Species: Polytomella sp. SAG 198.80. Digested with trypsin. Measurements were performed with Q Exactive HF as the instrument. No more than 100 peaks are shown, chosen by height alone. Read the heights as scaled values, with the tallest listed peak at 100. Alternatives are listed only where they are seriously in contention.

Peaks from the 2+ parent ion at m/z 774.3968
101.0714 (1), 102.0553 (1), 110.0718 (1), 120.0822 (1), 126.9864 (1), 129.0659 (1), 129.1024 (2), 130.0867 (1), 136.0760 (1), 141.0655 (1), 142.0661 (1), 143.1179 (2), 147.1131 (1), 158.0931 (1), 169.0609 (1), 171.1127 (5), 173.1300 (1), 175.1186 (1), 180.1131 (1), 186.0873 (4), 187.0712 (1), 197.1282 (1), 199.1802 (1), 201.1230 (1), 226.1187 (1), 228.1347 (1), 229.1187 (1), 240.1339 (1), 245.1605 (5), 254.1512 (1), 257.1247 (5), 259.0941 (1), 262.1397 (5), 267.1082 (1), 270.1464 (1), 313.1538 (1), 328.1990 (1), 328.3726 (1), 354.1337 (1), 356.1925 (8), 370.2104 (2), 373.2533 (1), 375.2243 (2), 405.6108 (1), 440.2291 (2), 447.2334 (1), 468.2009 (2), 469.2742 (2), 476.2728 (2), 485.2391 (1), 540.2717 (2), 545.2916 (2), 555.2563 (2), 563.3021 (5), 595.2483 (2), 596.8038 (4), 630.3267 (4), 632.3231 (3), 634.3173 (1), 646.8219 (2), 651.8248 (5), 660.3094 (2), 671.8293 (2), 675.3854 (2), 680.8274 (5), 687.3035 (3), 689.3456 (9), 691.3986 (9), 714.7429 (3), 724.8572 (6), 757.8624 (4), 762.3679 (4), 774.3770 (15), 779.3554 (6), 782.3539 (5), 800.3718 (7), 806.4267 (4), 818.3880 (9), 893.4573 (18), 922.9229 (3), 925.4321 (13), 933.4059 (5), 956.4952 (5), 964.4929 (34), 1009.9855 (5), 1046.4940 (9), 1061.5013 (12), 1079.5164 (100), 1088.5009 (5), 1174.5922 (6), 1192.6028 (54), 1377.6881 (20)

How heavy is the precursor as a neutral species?
(m/z − 1.00728) × 2 = 1546.779 Da.

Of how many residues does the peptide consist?
It has 15 residues.

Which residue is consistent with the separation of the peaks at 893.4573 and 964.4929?
That is a gap of 71.0356, so it matches alanine (A) (residue mass 71.0371).

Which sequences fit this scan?
  VAGQIDASDKSTIDK (confident, 99%)

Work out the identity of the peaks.
| m/z | ion |
|---|---|
| 101.0714 | immonium Q |
| 129.0659 | internal-AG |
| 129.1024 | y1-H2O |
| 130.0867 | y1-NH3 |
| 143.1179 | a2 |
| 147.1131 | y1 |
| 158.0931 | internal-GQ-CO |
| 171.1127 | b2 |
| 186.0873 | internal-GQ |
| 187.0712 | internal-DA |
| 201.1230 | internal-ID-CO |
| 228.1347 | b3 |
| 229.1187 | internal-ID |
| 257.1247 | internal-AGQ |
| 262.1397 | y2 |
| 328.1990 | a4 |
| 356.1925 | b4 |
| 370.2104 | internal-AGQI |
| 375.2243 | y3 |
| 447.2334 | y8^2 |
| 469.2742 | b5 |
| 476.2728 | y4 |
| 540.2717 | y10^2 |
| 545.2916 | y5-H2O |
| 563.3021 | y5 |
| 596.8038 | y11^2 |
| 651.8248 | y12-H2O^2 |
| 680.8274 | y13-NH3^2 |
| 689.3456 | y13^2 |
| 691.3986 | y6 |
| 724.8572 | y14^2 |
| 806.4267 | y7 |
| 893.4573 | y8 |
| 964.4929 | y9 |
| 1061.5013 | y10-H2O |
| 1079.5164 | y10 |
| 1174.5922 | y11-H2O |
| 1192.6028 | y11 |
| 1377.6881 | y13 |

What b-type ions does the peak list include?
b2, b3, b4 and b5.

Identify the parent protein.
Heat shock protein 70 (PPAR00522_LOCUS20718, A0A7S0YS78, Polytomella parva), residues 564 to 578 (other genes whose proteins hold it: 1).

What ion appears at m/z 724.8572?
The peak at m/z 724.8572 is assigned to y14^2, which represents the last 14 residues (AGQIDASDKSTIDK), charge 2+.